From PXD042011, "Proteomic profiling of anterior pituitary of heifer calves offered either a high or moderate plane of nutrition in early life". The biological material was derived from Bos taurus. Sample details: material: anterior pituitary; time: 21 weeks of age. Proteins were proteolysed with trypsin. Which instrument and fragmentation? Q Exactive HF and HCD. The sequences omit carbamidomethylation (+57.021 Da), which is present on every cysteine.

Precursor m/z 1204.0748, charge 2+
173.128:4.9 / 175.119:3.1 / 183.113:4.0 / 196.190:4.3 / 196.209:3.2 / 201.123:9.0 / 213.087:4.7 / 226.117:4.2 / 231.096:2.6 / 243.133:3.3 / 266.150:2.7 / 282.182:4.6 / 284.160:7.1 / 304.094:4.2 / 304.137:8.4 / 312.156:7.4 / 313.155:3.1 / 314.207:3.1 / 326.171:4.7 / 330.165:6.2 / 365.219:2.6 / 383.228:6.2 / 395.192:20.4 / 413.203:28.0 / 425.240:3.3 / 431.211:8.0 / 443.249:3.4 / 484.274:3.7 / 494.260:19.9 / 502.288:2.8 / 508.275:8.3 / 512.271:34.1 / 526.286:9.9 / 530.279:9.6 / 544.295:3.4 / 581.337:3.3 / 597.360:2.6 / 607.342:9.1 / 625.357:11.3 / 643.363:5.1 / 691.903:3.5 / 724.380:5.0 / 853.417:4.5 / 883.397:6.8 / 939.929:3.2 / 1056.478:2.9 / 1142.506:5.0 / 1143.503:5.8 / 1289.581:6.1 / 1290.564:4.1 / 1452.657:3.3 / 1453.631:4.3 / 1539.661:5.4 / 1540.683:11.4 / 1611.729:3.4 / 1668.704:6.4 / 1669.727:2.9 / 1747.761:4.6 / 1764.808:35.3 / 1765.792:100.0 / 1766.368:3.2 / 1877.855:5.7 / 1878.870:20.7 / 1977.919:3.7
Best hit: ETVTVLPGASYFSSDESFAMIR [0.99]
Elemental formula: C107H163N25O36S | Matched intensity: 39% | Bonds covered: 12 of 21 | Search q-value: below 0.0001 | Protein match: Succinyl-CoA:3-ketoacid-coenzyme A transferase (OXCT1, A0A3Q1LIX4) | Location: 369-390
Assigned peaks: y1 = 175.119, b2-H2O = 213.087, int. PGA = 226.117, b2 = 231.096, b3-H2O = 312.156, int. TVL = 314.207, b3 = 330.165, b4-H2O = 413.203, b4 = 431.211, a5 = 502.288, b5-H2O = 512.271, b5 = 530.279, b6-H2O = 625.357, b6 = 643.363, y6 = 724.380, y7 = 853.417, y10 = 1142.506, y10 13C = 1143.503, y11 = 1289.581, y12 = 1452.657, y13 = 1539.661, y16-NH3 = 1747.761, y16 = 1764.808, y17 = 1877.855